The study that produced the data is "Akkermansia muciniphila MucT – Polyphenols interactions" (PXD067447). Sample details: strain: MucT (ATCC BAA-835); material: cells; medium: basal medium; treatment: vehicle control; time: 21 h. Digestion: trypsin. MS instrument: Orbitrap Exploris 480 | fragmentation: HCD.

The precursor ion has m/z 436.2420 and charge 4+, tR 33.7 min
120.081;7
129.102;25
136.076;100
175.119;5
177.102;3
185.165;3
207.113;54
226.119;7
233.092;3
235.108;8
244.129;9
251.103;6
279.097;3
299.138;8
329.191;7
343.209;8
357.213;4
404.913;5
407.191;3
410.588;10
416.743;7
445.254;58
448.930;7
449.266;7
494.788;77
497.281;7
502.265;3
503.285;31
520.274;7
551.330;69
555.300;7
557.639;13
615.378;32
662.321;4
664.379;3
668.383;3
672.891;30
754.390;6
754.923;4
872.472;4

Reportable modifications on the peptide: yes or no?
None.

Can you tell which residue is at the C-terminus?
That is arginine (R).

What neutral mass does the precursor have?
1740.939 Da, calculated as (m/z − 1.00728) × 4.

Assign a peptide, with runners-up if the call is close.
AYYDKLVGFLSRPGR (0.99)

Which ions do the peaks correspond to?
175.119 = y1, 329.191 = y3, 343.209 = y6++, 416.743 = y7++, 445.254 = y8++, 494.788 = y9++, 551.330 = y10++, 615.378 = y11++, 410.588 = y11+++, 672.891 = y12++, 448.930 = y12+++, 503.285 = y13+++, 557.639 = y14+++, 235.108 = b2, 555.300 = y5-NH3, 668.383 = y6-NH3, 872.472 = y8-NH3, 664.379 = y12-NH3++, 207.113 = a2, 244.129 = int DK, 251.103 = int YD-CO, 279.097 = int YD, 357.213 = int DKL, 407.191 = int YDK, 520.274 = int YDKL, 120.081 = F immonium, 136.076 = Y immonium, 449.266 = y12+++ M+1

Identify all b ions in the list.
b2.

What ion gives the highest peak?
m/z: 136.076 | Ion: Y immonium | Description: the immonium ion of tyrosine

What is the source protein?
Squalene/phytoene synthase (Amuc_1464, B2UL13), residues 288 to 302.

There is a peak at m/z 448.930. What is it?
m/z 448.930 is labelled y12+++, which refers to the last 12 residues (DKLVGFLSRPGR), charge 3+.